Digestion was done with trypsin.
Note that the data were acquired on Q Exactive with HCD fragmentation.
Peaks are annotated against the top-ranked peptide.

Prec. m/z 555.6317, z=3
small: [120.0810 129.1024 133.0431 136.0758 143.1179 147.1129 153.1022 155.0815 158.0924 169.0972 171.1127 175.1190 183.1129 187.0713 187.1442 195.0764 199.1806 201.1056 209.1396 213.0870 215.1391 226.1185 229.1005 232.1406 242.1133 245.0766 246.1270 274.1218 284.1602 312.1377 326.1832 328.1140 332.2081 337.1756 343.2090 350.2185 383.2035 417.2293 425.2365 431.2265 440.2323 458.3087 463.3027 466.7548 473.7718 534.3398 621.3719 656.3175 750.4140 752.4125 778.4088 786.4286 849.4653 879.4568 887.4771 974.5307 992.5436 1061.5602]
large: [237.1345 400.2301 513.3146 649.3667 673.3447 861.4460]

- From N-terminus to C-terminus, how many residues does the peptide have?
  Length: 15 residues.

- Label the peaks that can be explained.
  133.0431,immonium C(cam)
143.1179,int(IG-CO)
155.0815,int(GP)
158.0924,y1-NH3
169.0972,int(PA)
171.1127,int(IG)
175.1190,y1
187.0713,int(AD)
187.1442,int(TI-CO)
209.1396,a2
215.1391,int(TI)
226.1185,int(GPA)
237.1345,b2
245.0766,int(DE)
246.1270,int(IC(+57.02)-CO)
274.1218,int(IC(+57.02))
326.1832,y3-NH3
332.2081,b3-H2O
337.1756,y6++
343.2090,y3
350.2185,b3
383.2035,y4-NH3
400.2301,y4
431.2265,b8-H2O++
440.2323,b8++
463.3027,b4
513.3146,y5
534.3398,b5
649.3667,b6
656.3175,y6-NH3
673.3447,y6
750.4140,a7
778.4088,b7
786.4286,y7
861.4460,b8-H2O
879.4568,b8
887.4771,y8
974.5307,b9-H2O
992.5436,b9

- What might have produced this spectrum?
  HVLLADETIC(+57.02)IGPAR
Reliability: 99%
Probably mixed in: ASTPMYLLGR [z=2] - y2 232.1406, y4 458.3087, y5 621.3719, y6 752.4125, y7 849.4653